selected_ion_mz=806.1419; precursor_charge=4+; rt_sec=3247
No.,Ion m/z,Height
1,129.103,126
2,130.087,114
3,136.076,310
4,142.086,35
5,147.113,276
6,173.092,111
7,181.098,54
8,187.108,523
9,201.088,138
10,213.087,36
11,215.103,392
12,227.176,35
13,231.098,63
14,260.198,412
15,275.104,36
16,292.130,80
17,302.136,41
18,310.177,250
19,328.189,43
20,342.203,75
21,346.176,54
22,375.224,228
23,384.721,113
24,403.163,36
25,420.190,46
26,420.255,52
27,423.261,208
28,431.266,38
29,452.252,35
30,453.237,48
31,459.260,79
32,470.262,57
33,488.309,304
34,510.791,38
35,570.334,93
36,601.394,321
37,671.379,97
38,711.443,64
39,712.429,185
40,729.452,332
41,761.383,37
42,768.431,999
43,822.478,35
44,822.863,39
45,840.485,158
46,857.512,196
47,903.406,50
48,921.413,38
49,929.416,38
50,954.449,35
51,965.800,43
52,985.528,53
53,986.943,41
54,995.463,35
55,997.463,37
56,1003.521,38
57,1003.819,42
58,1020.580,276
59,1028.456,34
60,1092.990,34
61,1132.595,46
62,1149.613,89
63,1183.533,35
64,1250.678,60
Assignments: 147.11: y1 | 260.20: y2 | 375.22: y3 | 488.31: y4 | 601.39: y5 | 729.45: y6 | 857.51: y7 | 1020.58: y8 | 510.79: y8²⁺ | 1149.61: y9 | 129.10: y1-H2O | 130.09: y1-NH3 | 711.44: y6-H2O | 712.43: y6-NH3 | 840.49: y7-NH3 | 420.26: y7-H2O²⁺ | 1132.60: y9-NH3 | 1092.99: b18-NH3²⁺ | 173.09: internal-AE-CO | 201.09: internal-AE | 213.09: internal-ET-H2O | 227.18: internal-LL | 231.10: internal-ET | 292.13: internal-YQ | 302.14: internal-AET | 342.20: internal-LLD | 420.19: internal-YQQ | 470.26: internal-QLLD | 136.08: imm. Y
Plausible peptides:
1. LEEQLQQIRAETEC[+57.0215]QN[+0.9840]TEYQQLLDIK (0.20)
2. LEEQLQ[+0.9840]QIRAETEC[+57.0215]QNTEYQQLLDIK (0.15)
3. LEEQ[+0.9840]LQQIRAETEC[+57.0215]QNTEYQQLLDIK (0.15)
4. LEEQLQQ[+0.9840]IRAETEC[+57.0215]QNTEYQQLLDIK (0.15)
Neutral mass: 3220.538 Da

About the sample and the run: Origin (species): Homo sapiens. MS/MS fragmentation: HCD.